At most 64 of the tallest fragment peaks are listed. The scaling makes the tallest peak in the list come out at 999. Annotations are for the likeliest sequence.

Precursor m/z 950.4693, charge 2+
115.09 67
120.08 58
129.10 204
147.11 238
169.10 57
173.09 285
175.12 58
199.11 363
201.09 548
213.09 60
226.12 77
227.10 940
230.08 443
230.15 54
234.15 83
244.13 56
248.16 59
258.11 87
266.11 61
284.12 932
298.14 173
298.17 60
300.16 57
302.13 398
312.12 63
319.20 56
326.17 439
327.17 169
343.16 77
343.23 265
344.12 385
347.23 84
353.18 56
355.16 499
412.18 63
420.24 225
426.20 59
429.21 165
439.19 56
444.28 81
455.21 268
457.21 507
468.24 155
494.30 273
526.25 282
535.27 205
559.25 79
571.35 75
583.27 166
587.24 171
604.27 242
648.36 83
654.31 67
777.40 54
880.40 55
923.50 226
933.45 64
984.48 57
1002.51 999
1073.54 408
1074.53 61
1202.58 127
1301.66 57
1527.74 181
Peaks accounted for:
129.10	y1-H2O
147.11	y1
169.10	int. AP
173.09	a2
199.11	int. PE-CO
201.09	b2
226.12	int. PQ
227.10	int. PE
230.15	y2-H2O
248.16	y2
258.11	int. QE
284.12	b3-H2O
298.14	int. APE
300.16	int. VEA
302.13	b3
319.20	y3
326.17	int. PEV
355.16	b4-H2O
420.24	y4
426.20	int. EAPQ
455.21	int. PEVE
468.24	int. PQEI
526.25	int. PEVEA
535.27	y5
583.27	int. PQEID
648.36	y6
777.40	y7
880.40	b9-H2O
1002.51	y9
1073.54	y10
1202.58	y11
1301.66	y12
1527.74	y14
Matches:
1) AETAPEVEAPQEIDTATK [very likely, 90%]
Formula: C80H130N20O33 | Calculated mass: 1898.9109 Da | Backbone bonds with an ion: 14 of 17 | Species: Neurospora crassa | Order taken from the database: A1-E2, P5-E6, P10-Q11

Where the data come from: Sampled organism(s): Neurospora crassa. The study asks how Neurospora crassa changes protein phosphorylation in the first minutes after sensing plant cell wall-related sugars. Sucrose-grown wild-type mycelium was starved briefly, then shifted for 2 min to D-galacturonic acid plus L-rhamnose, D-glucose, D-xylose, cellobiose or glucomannodextrins, or kept for 1 h without carbon, with 4 biological replicates. Global proteome and IMAC-enriched phosphoproteome were measured label-free. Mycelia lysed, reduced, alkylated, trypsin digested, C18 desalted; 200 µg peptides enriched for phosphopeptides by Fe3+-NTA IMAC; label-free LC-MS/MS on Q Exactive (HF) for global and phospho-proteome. Experimental condition: strain: FGSC 2489; genotype: wild type; medium: Vogel's salts, pre-grown on 2% sucrose; treatment: D-galacturonic acid + L-rhamnose; dose: 1 mM each; time: 2 minute. The protease here was trypsin.